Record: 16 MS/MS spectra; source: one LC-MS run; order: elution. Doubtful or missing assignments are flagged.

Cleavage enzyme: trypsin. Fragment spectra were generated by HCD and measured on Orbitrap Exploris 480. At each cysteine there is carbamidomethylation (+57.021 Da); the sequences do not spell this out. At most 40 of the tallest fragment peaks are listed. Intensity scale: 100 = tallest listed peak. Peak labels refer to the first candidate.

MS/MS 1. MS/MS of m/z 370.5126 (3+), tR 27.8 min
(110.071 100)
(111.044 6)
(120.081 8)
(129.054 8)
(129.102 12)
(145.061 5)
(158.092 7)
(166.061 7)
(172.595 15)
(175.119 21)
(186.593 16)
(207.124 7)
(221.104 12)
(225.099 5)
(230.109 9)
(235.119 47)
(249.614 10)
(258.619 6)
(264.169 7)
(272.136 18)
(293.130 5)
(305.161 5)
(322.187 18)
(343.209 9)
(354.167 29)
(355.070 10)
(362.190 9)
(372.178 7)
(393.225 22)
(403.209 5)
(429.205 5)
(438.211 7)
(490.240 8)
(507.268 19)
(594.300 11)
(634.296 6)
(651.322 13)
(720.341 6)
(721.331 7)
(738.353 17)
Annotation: [(110.071, "immonium H"), (235.119, "b2"), (354.167, "b3-H2O"), (393.225, "y3"), (175.119, "y1"), (507.268, "y4"), (322.187, "y2"), (738.353, "y7"), (186.593, "b3^2"), (651.322, "y6"), (221.104, "b4-H2O^2"), (594.300, "y5"), (249.614, "b5-H2O^2"), (230.109, "b4^2"), (490.240, "y4-NH3"), (120.081, "immonium F"), (438.211, "y8^2"), (207.124, "a2"), (721.331, "y7-NH3"), (372.178, "b3"), (158.092, "y1-NH3"), (258.619, "b5^2"), (634.296, "y6-NH3"), (720.341, "y7-H2O"), (293.130, "b6-H2O^2"), (429.205, "y8-H2O^2"), (305.161, "y2-NH3"), (225.099, "int(HS)"), (145.061, "int(SG)")]
Suggested sequence: HPHSGSNAFR [99%]

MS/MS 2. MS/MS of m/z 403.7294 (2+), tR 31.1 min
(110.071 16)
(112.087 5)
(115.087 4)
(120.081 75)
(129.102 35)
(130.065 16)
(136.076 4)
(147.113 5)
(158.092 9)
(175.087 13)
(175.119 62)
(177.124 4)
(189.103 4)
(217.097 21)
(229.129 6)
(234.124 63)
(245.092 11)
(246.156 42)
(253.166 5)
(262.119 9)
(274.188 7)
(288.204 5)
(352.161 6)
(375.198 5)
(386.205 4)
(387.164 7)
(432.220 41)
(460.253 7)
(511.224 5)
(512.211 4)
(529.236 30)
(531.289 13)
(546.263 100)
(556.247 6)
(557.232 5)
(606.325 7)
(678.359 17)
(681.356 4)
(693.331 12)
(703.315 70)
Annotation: [(120.081, "immonium F"), (175.119, "y1"), (678.359, "y6"), (531.289, "y5"), (158.092, "y1-NH3"), (274.188, "y2"), (460.253, "y4"), (112.087, "immonium R-NH3")]
Suggested sequence: KFADAVR [98%]

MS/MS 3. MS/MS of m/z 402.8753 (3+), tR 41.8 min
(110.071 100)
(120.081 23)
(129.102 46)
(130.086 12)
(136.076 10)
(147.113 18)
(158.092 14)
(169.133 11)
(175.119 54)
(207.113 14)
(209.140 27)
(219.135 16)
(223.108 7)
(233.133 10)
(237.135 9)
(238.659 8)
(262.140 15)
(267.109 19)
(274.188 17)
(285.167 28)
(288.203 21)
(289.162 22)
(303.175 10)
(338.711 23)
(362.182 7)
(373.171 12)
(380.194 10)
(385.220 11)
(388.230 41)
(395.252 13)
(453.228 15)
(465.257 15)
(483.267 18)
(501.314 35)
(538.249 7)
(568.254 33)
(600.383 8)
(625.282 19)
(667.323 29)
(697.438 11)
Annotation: [(129.102, "y1-H2O"), (285.167, "b2"), (120.081, "immonium F"), (625.282, "y5"), (147.113, "y1"), (483.267, "b4"), (262.140, "y2"), (465.257, "b4-H2O"), (130.086, "y1-NH3"), (373.171, "y3-H2O"), (233.133, "b4-H2O^2"), (538.249, "y4")]
Suggested sequence: RQPTVSFEDK [99%]

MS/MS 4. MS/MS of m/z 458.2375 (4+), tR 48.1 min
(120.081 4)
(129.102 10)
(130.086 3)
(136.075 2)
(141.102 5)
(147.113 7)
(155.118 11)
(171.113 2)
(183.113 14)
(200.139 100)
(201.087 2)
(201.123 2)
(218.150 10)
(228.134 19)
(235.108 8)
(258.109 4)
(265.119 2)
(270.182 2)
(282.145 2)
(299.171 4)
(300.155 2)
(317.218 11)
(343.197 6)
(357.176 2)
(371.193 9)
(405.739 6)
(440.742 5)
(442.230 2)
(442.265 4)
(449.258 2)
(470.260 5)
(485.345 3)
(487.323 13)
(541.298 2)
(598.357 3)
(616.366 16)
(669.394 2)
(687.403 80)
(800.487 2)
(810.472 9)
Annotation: [(129.102, "y1-H2O"), (235.108, "a2"), (147.113, "y1"), (120.081, "immonium F"), (485.345, "y4"), (130.086, "y1-NH3")]
Suggested sequence: DFEGKIPDNEAEPIKK [60%]
Looks chimeric with: NIAEGIVAK (2+, m/z 457.77): y2 218.150, b2 228.134, b3 299.171, y3 317.218, y5 487.323, y6 616.366, y7 687.403, y8 800.487

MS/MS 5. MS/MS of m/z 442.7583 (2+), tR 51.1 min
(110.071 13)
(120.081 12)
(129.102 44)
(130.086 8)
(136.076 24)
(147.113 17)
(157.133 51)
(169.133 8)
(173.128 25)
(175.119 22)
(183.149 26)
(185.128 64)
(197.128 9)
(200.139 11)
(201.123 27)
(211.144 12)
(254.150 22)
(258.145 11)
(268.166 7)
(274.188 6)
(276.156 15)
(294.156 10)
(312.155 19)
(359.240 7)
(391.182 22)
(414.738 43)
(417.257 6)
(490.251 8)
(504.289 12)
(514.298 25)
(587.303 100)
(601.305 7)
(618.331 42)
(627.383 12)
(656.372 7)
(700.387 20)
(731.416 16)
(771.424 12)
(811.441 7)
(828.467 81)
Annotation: [(587.303, "y5"), (185.128, "b2"), (157.133, "a2"), (129.102, "y1-H2O"), (391.182, "y3"), (700.387, "y6"), (312.155, "int(PVD)"), (147.113, "y1"), (276.156, "y2"), (771.424, "y7"), (258.145, "y2-H2O"), (294.156, "y5^2"), (130.086, "y1-NH3"), (490.251, "y4")]
Suggested sequence: IAIPVDEK [99%]

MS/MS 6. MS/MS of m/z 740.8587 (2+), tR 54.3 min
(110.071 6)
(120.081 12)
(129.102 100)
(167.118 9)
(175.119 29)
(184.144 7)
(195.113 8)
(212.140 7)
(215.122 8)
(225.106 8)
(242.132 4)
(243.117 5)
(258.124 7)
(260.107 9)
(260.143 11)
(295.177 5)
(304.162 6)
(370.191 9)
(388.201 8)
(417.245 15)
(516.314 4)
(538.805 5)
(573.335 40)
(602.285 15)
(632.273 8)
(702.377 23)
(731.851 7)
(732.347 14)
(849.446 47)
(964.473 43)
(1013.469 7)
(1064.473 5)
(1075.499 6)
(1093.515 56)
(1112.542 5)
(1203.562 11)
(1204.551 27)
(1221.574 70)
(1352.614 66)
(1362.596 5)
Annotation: [(1221.574, "y10"), (1352.614, "y11"), (1093.515, "y9"), (849.446, "y7"), (964.473, "y8"), (573.335, "y5"), (175.119, "y1"), (1204.551, "y10-NH3"), (702.377, "y6"), (417.245, "y3"), (602.285, "y10-H2O^2"), (732.347, "prec-NH3^2"), (120.081, "immonium F"), (260.143, "b2"), (1203.562, "y10-H2O"), (370.191, "b3-H2O"), (260.107, "int(MQ)"), (632.273, "b5"), (388.201, "b3"), (731.851, "prec-H2O^2"), (304.162, "y2"), (1075.499, "y9-H2O"), (243.117, "b2-NH3"), (1064.473, "b9"), (242.132, "b2-H2O"), (516.314, "y4")]
Suggested sequence: KMQEDFEGVLER [99%]

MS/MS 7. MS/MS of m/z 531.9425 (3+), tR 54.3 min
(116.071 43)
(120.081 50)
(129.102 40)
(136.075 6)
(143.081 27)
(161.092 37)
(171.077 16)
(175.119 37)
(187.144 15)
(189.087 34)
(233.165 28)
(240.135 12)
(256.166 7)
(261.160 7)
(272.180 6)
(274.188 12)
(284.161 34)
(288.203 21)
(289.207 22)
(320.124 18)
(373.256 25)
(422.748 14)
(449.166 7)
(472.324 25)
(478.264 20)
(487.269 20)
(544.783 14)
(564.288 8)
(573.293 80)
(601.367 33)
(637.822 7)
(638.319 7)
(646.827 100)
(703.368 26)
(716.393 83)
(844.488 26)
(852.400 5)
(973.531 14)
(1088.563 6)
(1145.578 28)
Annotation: [(646.827, "y11^2"), (716.393, "y6"), (573.293, "y10^2"), (120.081, "immonium F"), (175.119, "y1"), (161.092, "a2"), (284.161, "b3-H2O"), (189.087, "b2"), (601.367, "y5"), (1145.578, "y10"), (233.165, "int(LF-CO)"), (844.488, "y7"), (703.368, "y12^2"), (373.256, "y3"), (472.324, "y4"), (478.264, "y8-H2O^2"), (487.269, "y8^2"), (320.124, "int(FGD)"), (171.077, "b2-H2O"), (973.531, "y8"), (544.783, "y9^2"), (422.748, "y7^2"), (274.188, "y2"), (564.288, "y10-H2O^2"), (638.319, "y11-NH3^2"), (449.166, "int(FGDE)"), (261.160, "int(LF)"), (637.822, "y11-H2O^2"), (1088.563, "y9")]
Suggested sequence: STLFGDEKDEVVVR [99%]

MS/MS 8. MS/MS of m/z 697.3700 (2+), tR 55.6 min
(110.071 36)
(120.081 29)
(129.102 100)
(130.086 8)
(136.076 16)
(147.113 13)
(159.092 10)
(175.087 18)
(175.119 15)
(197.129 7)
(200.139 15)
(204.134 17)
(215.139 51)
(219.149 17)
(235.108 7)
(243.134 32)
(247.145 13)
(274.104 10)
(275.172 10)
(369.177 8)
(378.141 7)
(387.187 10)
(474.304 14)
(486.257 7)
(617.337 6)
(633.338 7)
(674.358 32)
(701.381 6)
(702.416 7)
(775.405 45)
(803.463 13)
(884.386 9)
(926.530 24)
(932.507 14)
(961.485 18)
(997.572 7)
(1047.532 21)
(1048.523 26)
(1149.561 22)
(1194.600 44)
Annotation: [(1194.600, "y10"), (120.081, "immonium F"), (1047.532, "y9"), (200.139, "b2"), (175.119, "y1"), (474.304, "y4"), (932.507, "y8"), (803.463, "y7"), (702.416, "y6")]
Suggested sequence: AKFDETIDLSVR [99%]

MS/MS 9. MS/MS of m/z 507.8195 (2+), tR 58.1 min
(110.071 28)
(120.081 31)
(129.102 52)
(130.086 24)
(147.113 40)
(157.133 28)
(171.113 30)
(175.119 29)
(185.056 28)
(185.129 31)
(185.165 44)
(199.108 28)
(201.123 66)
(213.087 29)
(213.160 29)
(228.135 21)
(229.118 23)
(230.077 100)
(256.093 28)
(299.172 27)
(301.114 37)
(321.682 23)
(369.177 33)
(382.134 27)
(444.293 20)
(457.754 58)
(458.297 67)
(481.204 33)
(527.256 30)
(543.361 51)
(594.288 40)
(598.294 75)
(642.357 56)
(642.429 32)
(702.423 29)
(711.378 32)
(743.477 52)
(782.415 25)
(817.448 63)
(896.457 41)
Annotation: [(743.477, "y7"), (543.361, "y5"), (642.429, "y6"), (175.119, "y1"), (444.293, "y4")]
Suggested sequence: TGLTVVAVVR [90%]
Looks chimeric with: DNALVLNAIAGHDAK (3+, m/z 507.94): y1 147.113, b2 230.077, b3 301.114, y5 527.256, y6 598.294, y7 711.378, y8 782.415, y9 896.457

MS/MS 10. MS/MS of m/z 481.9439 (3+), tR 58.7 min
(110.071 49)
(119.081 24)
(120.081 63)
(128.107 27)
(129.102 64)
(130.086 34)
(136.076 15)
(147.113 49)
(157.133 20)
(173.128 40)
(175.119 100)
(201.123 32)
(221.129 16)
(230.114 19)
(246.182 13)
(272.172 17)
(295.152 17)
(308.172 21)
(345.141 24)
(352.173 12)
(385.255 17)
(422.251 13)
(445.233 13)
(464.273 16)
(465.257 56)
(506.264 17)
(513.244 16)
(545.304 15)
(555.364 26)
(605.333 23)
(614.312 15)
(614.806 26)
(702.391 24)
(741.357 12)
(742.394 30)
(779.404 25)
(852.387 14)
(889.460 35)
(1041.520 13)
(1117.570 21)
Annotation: [(175.119, "y1"), (120.081, "b2-H2O^2"), (506.264, "b9-NH3^2"), (545.304, "y4")]
Suggested sequence: KQITISDLEQLR [60%]
Looks chimeric with: VTQDIFHVEMVK (3+, m/z 482.59): y1 147.113, b2 201.123, y2 246.182, y5 605.333, y6 742.394, y7 889.460, y9 1117.570

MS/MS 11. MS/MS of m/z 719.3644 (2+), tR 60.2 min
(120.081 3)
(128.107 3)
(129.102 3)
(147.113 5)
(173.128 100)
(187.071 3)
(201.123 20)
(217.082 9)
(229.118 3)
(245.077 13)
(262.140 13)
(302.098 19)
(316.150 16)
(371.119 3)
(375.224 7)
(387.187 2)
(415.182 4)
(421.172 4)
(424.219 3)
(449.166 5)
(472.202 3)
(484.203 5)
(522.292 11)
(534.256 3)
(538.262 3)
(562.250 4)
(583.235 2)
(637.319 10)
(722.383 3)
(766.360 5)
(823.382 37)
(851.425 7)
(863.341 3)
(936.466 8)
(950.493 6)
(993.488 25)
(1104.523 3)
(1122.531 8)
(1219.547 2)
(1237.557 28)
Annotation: [(851.425, "y8"), (950.493, "y9"), (147.113, "y1"), (129.102, "y1-H2O"), (538.262, "y5"), (722.383, "y7"), (424.219, "y4")]
Suggested sequence: GTSELVEALNGYGK [90%]
Looks chimeric with: SIDEGLGEDFIDK (2+, m/z 719.34): b2 201.123, y2 262.140, b3 316.150, y3 375.224, y4 522.292, y5 637.319, y6 766.360, y7 823.382, y8 936.466, y9 993.488, y10 1122.531, y11 1237.557

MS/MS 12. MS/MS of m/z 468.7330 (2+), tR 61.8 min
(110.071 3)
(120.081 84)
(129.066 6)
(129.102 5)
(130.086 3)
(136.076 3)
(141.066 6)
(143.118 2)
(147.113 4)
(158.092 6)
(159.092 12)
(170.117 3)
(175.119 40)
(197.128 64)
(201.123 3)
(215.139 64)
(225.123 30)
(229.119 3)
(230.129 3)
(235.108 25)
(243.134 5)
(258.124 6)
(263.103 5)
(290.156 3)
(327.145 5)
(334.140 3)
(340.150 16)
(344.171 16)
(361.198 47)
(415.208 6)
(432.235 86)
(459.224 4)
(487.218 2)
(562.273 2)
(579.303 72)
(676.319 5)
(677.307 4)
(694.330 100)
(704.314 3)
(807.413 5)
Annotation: [(694.330, "y5"), (432.235, "y3"), (120.081, "immonium F"), (579.303, "y4"), (215.139, "a2"), (361.198, "y2"), (175.119, "y1"), (225.123, "b2-H2O"), (235.108, "int(DF-CO)"), (344.171, "y2-NH3"), (340.150, "b3-H2O"), (159.092, "immonium W"), (258.124, "int(AW)"), (158.092, "y1-NH3"), (415.208, "y3-NH3"), (263.103, "int(DF)"), (807.413, "y6"), (676.319, "y5-H2O"), (243.134, "b2"), (677.307, "y5-NH3"), (334.140, "int(DFA)"), (230.129, "int(AW-CO)"), (201.123, "int(LD-CO)"), (229.119, "int(LD)"), (290.156, "y4^2"), (562.273, "y4-NH3"), (487.218, "b4-H2O")]
Suggested sequence: ELDFAWR [99%]

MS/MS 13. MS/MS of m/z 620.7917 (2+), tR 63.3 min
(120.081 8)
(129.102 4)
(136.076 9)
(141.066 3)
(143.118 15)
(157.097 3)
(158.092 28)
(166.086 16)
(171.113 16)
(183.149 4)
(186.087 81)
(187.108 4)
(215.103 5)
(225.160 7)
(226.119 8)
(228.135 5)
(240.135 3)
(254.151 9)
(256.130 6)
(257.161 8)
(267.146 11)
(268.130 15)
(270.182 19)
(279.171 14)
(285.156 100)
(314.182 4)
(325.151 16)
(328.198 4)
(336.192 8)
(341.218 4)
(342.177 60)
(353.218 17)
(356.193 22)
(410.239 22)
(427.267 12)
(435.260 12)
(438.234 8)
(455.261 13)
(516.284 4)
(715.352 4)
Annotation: [(136.076, "immonium Y"), (215.103, "b2"), (129.102, "y1-H2O"), (187.108, "a2")]
Suggested sequence: VDEDLYDLMK [60%]

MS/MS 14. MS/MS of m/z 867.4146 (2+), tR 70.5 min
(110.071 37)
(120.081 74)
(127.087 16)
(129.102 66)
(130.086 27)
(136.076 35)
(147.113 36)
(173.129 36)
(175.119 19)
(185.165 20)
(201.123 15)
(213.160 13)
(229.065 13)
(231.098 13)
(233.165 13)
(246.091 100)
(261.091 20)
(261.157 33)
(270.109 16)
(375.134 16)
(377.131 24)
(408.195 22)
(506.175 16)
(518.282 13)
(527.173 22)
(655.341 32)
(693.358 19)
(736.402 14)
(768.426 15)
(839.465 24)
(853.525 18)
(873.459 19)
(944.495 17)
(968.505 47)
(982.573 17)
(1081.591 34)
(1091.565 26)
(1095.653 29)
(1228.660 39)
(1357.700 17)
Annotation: [(246.091, "b2"), (120.081, "immonium F"), (129.102, "y1-H2O"), (968.505, "y8"), (1228.660, "y10"), (110.071, "immonium H"), (147.113, "y1"), (1081.591, "y9"), (655.341, "y5"), (130.086, "y1-NH3"), (839.465, "y7"), (377.131, "b3"), (261.091, "int(ME)"), (1357.700, "y11"), (375.134, "int(NME)"), (506.175, "b4"), (768.426, "y6"), (229.065, "b2-NH3"), (518.282, "y4")]
Suggested sequence: MNMEFIEAIHELEK [50%]; MNMEFIEALHELEK [50%]
Mass alone cannot separate the I and L versions.

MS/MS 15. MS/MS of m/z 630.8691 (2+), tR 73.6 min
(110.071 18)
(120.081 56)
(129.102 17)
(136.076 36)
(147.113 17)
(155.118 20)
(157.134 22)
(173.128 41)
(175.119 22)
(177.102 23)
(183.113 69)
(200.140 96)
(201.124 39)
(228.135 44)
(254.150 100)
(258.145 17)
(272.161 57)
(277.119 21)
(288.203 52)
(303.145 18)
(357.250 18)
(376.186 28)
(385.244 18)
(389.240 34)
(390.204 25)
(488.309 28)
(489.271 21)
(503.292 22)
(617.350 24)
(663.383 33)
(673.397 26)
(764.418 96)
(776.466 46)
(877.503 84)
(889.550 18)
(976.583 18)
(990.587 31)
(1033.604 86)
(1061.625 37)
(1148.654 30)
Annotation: [(200.140, "a2"), (1033.604, "y9"), (120.081, "immonium F"), (288.203, "y2"), (776.466, "y6"), (228.135, "b2"), (663.383, "y5"), (376.186, "int(FID)"), (175.119, "y1"), (489.271, "int(IFID)"), (976.583, "y8"), (889.550, "y7"), (258.145, "int(LGS)")]
Suggested sequence: NLGSIIFIDLR [99%]

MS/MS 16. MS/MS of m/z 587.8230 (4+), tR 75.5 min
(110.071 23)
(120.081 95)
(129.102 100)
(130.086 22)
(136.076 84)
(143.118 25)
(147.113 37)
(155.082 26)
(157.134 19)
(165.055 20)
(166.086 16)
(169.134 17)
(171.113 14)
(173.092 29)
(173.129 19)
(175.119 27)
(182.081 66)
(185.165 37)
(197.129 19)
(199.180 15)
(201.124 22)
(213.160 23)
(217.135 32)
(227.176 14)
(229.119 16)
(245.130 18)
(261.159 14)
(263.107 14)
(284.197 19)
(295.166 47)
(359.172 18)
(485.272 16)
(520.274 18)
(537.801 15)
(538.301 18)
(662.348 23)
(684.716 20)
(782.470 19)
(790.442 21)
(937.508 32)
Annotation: [(129.102, "y1-H2O"), (120.081, "immonium F"), (147.113, "y1"), (937.508, "y10"), (173.092, "a2"), (662.348, "y8"), (130.086, "y1-NH3"), (790.442, "y9"), (520.274, "y6"), (359.172, "int(PFN)"), (485.272, "int(NIEK)"), (537.801, "y21^4"), (261.159, "y3")]
Suggested sequence: EAPFNIEKIANAIFKAASATGGK [90%]